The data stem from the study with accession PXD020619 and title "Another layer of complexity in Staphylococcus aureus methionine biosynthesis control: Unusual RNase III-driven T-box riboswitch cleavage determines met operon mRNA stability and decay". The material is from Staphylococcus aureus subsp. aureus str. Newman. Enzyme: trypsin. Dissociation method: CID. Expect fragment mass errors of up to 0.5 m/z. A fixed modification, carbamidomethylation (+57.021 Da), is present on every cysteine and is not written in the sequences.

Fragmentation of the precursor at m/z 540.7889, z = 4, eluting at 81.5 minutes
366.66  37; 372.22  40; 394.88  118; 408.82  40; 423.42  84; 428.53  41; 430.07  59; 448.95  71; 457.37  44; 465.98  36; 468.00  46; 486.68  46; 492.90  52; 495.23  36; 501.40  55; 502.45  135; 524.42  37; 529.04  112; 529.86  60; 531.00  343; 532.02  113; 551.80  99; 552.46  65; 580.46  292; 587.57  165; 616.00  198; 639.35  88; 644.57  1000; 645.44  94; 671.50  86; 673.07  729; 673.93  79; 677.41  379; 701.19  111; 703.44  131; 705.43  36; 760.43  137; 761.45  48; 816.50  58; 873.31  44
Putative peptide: ILCTKAENARMVVNIDNAK, 90%
Modifications: only the fixed ones
Formula: C90H158N28O29S2
Precursor error: +3.4 ppm
Explained intensity: 43%
Backbone bonds with an ion: 5 of 18
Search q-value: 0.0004
Precursor neutral mass: 2159.126 Da
Peak identities:
* 502.45 = y(9)++
* 580.46 = y(10)++
* 616.00 = b(5)+
* 644.57 = b(11)++
* 673.07 = y(12)++